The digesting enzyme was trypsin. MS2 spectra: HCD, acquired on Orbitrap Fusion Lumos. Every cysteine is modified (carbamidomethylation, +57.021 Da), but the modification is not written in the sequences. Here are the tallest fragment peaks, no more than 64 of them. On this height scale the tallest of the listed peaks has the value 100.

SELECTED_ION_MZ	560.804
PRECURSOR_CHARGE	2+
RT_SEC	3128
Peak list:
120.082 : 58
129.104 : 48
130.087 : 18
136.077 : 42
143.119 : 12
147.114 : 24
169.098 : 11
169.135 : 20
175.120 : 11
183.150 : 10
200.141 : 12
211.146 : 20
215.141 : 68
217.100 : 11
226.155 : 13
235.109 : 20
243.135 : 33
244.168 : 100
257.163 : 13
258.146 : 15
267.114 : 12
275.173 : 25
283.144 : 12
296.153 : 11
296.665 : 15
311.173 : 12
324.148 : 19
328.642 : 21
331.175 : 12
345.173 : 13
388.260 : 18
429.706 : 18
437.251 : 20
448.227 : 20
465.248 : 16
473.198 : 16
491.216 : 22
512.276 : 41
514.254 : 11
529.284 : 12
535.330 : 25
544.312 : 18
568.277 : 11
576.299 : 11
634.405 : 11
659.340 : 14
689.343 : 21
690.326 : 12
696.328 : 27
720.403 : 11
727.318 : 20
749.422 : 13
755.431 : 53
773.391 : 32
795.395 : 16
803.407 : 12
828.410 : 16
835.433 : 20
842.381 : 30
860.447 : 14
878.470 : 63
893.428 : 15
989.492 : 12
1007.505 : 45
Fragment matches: 120.082 [imm. F], 129.104 [y(1)-H2O], 130.087 [y(1)-NH3], 147.114 [y(1)], 215.141 [a(2)], 243.135 [b(2)], 257.163 [y(2)-H2O], 258.146 [y(2)-NH3], 275.173 [y(2)], 388.260 [y(3)], 491.216 [int EDVF], 535.330 [y(4)], 634.405 [y(5)], 749.422 [y(6)], 828.410 [b(7)-H2O], 860.447 [y(7)-H2O], 878.470 [y(7)], 989.492 [y(8)-H2O], 1007.505 [y(8)]
Peptide matches:
  IEEDVFIQK [99%]
PTMs: none; Calculated mass: 1119.5812 Da; Matched intensity: 38%; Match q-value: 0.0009; Stretches of unproven order: none